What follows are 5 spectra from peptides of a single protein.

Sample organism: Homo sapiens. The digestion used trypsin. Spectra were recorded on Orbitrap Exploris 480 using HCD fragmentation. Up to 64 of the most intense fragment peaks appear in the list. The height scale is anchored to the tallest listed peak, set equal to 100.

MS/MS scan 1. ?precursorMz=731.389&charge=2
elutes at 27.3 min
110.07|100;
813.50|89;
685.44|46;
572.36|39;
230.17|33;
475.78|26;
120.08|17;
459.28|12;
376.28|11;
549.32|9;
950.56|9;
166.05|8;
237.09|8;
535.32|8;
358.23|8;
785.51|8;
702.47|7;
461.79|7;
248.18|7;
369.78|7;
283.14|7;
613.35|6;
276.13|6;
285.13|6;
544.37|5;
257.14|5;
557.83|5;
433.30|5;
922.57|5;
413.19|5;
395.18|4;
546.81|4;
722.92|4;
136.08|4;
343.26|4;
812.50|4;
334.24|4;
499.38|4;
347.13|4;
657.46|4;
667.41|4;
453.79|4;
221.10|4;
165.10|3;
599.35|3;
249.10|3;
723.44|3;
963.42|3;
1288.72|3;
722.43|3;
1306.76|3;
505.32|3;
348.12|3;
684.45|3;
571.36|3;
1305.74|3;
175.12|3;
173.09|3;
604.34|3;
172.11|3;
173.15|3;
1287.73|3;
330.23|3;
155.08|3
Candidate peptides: {"(+229.16)-QTLIQHFQAM(+15.99)": "99%"}
Peak identities:
* 110.07 = imm. H
* 120.08 = imm. F
* 166.05 = y1
* 173.09 = y2-CH4SO
* 230.17 = tag ion
* 237.09 = y2
* 257.14 = internal-HF-CO
* 276.13 = internal-FQ
* 285.13 = internal-HF
* 330.23 = a1
* 348.12 = y3-NH3
* 358.23 = b1
* 413.19 = internal-QHF
* 459.28 = b2
* 475.78 = b6 2+
* 544.37 = a3
* 549.32 = b7 2+
* 572.36 = b3
* 604.34 = b8-H2O 2+
* 613.35 = b8 2+
* 685.44 = b4
* 785.51 = a5
* 813.50 = b5
* 922.57 = a6
* 950.56 = b6

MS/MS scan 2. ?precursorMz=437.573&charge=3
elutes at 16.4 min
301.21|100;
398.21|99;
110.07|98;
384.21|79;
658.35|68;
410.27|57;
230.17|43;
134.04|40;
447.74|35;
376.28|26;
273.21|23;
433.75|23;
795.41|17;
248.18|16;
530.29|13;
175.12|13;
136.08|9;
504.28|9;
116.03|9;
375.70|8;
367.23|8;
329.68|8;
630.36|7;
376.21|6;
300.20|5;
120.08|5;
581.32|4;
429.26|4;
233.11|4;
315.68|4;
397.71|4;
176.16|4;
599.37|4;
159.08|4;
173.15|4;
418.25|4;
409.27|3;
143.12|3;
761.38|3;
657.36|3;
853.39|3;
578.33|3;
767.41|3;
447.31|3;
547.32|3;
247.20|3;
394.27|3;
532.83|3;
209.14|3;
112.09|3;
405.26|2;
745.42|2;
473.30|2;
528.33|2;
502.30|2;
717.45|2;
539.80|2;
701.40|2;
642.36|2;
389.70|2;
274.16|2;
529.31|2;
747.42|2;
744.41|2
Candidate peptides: {"(+229.16)-HYQHVLAVD": "99%"}
Peak identities:
* 110.07 = imm. H
* 116.03 = y1-H2O
* 134.04 = y1
* 136.08 = imm. Y
* 230.17 = tag ion
* 233.11 = y2
* 329.68 = b3 2+
* 367.23 = b1
* 389.70 = b4-NH3 2+
* 398.21 = b4 2+
* 447.74 = b5 2+
* 502.30 = a2
* 530.29 = b2
* 539.80 = b7 2+
* 630.36 = a3
* 658.35 = b3
* 795.41 = b4

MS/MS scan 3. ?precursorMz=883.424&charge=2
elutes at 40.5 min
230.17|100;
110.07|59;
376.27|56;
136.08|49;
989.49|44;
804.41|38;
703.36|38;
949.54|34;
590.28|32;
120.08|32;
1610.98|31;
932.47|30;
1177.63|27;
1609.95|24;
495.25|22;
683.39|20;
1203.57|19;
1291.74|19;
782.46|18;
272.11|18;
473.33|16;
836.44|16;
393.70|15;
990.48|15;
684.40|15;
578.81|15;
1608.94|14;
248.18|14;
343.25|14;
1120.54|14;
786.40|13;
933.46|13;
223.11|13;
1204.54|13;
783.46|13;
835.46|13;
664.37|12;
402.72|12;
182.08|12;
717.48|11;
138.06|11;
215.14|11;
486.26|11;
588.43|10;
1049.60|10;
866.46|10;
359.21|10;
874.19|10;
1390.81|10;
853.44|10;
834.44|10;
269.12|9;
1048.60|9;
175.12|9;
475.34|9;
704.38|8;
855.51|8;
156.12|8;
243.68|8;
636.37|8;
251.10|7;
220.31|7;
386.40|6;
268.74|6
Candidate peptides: {"(+229.16)-EAC(+57.02)LTQGMTLYSY": "99%"}
Peak identities:
* 136.08 = imm. Y
* 182.08 = y1
* 230.17 = tag ion
* 251.10 = y2-H2O
* 269.12 = y2
* 359.21 = b1
* 590.28 = b3
* 703.36 = b4
* 786.40 = b5-H2O
* 804.41 = b5
* 932.47 = b6
* 989.49 = b7
* 1120.54 = b8
* 1203.57 = b9-H2O
* 1204.54 = b9-NH3

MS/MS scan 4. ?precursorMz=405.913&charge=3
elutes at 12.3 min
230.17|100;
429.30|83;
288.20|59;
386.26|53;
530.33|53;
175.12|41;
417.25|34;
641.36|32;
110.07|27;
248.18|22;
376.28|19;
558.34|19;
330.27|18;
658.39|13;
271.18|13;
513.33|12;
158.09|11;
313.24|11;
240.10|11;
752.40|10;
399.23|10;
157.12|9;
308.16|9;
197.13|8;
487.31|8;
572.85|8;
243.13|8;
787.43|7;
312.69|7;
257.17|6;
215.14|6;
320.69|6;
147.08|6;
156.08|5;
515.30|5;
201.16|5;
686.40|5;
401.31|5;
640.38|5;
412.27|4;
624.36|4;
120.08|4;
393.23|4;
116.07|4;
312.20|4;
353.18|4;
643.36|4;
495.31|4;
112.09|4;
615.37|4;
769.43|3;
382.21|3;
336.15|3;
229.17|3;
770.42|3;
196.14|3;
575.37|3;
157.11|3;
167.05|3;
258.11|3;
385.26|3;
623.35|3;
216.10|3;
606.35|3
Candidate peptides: {"AK(+229.16)EQLEIR": "99%"}
Peak identities:
* 112.09 = imm. R-NH3
* 157.11 = y1-H2O
* 158.09 = y1-NH3
* 175.12 = y1
* 215.14 = internal-LE-CO
* 230.17 = tag ion
* 240.10 = internal-EQ-H2O
* 243.13 = internal-LE
* 258.11 = internal-EQ
* 271.18 = y2-NH3
* 288.20 = y2
* 320.69 = y5-H2O 2+
* 399.23 = y3-H2O
* 401.31 = a2
* 412.27 = b2-NH3
* 417.25 = y3
* 429.30 = b2
* 487.31 = internal-K(+229.16)E
* 530.33 = y4
* 558.34 = b3
* 572.85 = y7 2+
* 615.37 = internal-K(+229.16)EQ
* 640.38 = y5-H2O
* 641.36 = y5-NH3
* 658.39 = y5
* 686.40 = b4
* 787.43 = y6

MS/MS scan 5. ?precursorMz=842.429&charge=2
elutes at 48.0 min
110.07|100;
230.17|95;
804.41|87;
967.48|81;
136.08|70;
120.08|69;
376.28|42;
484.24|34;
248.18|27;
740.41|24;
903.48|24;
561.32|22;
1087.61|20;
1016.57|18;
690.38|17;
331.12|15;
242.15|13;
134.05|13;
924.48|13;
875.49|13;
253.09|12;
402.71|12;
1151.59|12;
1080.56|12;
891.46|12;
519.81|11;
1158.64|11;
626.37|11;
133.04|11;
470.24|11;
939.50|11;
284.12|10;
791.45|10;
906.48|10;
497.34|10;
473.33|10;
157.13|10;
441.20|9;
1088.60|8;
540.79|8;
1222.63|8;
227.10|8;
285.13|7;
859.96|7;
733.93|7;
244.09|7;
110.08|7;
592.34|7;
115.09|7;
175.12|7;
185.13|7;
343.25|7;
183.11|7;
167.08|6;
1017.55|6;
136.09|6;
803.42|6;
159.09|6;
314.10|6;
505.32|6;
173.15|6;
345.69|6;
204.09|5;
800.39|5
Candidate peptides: {"(+229.16)-M(+15.99)ALENYLAALQSD": "99%"}
Peak identities:
* 134.05 = y1
* 136.08 = imm. Y
* 230.17 = tag ion
* 331.12 = y3-H2O
* 561.32 = b3
* 626.37 = b4-CH4SO
* 690.38 = b4
* 740.41 = b5-CH4SO
* 804.41 = b5
* 903.48 = b6-CH4SO
* 967.48 = b6
* 1016.57 = b7-CH4SO
* 1080.56 = b7
* 1151.59 = b8
* 1158.64 = b9-CH4SO
* 1222.63 = b9

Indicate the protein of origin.
Amyloid beta precursor like protein 2 (APLP2, Q06481).

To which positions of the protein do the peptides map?
EACLTQGMTLYSY (172-184), AKEQLEIR (393-400), QTLIQHFQAM (428-437), MALENYLAALQSD (470-482), HYQHVLAVD (510-518).

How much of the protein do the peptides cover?
53 of its 763 residues (7%).